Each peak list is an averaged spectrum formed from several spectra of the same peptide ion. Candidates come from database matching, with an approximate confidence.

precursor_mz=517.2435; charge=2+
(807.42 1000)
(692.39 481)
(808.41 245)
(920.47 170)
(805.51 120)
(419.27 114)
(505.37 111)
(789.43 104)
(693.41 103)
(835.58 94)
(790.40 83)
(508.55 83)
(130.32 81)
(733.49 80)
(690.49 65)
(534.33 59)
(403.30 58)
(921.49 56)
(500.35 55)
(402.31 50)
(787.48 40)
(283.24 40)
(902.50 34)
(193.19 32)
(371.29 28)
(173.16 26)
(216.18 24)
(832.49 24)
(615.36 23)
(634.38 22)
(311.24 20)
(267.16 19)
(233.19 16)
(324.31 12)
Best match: LLDGTDDER, secure
Mods: none; Calculated mass: 1032.4724 Da; Intensity explained: 73%; Cleavages seen: 5 of 8; Residues the ladder does not order: G4-T5, D7-R9
Fragment matches:
(807.42 1000) "y7"
(692.39 481) "y6"
(808.41 245) "y7 13C"
(920.47 170) "y8"
(805.51 120) "none"
(419.27 114) "y3"
(505.37 111) "none"
(789.43 104) "y7-18"
(693.41 103) "y6 13C"
(835.58 94) "none"
(790.40 83) "none"
(508.55 83) "precursor-18^2"
(130.32 81) "none"
(733.49 80) "none"
(690.49 65) "none"
(534.33 59) "y4"
(403.30 58) "none"
(921.49 56) "y8 13C"
(500.35 55) "b5"
(402.31 50) "y3-17"
(787.48 40) "none"
(283.24 40) "none"
(902.50 34) "y8-18"
(193.19 32) "none"
(371.29 28) "a4"
(173.16 26) "none"
(216.18 24) "none"
(832.49 24) "none"
(615.36 23) "b6"
(634.38 22) "none"
(311.24 20) "none"
(267.16 19) "none"
(233.19 16) "none"
(324.31 12) "b3-18"

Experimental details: Derived from Zea mays. Fragmented by HCD. MS2 resolution: low (0.5 m/z tolerance).